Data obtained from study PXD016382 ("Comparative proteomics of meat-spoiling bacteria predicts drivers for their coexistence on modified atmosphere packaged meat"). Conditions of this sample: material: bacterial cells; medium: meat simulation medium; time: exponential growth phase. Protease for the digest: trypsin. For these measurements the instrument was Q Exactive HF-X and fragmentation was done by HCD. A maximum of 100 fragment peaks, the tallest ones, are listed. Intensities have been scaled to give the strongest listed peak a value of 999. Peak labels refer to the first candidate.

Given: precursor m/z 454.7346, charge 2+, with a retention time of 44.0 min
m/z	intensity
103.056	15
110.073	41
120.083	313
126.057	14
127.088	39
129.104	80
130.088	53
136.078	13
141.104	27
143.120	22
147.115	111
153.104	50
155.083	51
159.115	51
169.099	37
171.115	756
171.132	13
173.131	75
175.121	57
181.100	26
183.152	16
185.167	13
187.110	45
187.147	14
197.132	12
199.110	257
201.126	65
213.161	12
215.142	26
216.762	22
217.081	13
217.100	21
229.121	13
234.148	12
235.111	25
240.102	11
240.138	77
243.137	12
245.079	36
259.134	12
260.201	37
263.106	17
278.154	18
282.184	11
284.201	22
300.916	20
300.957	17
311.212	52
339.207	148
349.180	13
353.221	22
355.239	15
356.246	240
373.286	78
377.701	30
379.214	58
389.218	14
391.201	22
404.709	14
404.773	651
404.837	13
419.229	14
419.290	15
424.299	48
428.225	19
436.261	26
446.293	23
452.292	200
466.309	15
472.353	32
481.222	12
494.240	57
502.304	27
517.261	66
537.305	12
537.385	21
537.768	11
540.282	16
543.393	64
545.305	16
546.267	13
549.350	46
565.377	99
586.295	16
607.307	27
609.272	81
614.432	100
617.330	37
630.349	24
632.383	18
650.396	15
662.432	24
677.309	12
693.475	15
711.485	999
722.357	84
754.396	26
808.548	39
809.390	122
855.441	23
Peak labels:
120.08  Imm-F
159.12  a2+
169.10  b2-H2O+
175.12  y1+
187.11  b2+
282.18  b3-H2O+
379.21  y3+
494.24  y4+
609.27  y5+
722.36  y6+
809.39  y7+
ID: VSLDDFGR, probability 90%
PTMs: none
Elemental formula: C39H61N11O14
Monoisotopic mass: 907.4399 Da
Precursor error: +16.2 ppm
Backbone bonds with an ion: 6 of 7
Protein match: EAL domain-containing protein (RAK27_01445, A0AAW9K4R6)
Position in protein: 150-157
Neutral mass: 907.455 Da
Order taken from the database: F6-G7
Likely also present: TPPAAVLLK/2 at m/z 455.30, with y1+ 147.12, b2+ 199.11, y2+ 260.20, y3+ 373.29, y4+ 472.35, y5+ 543.39, y6+ 614.43, b7+ 650.40, y7+ 711.49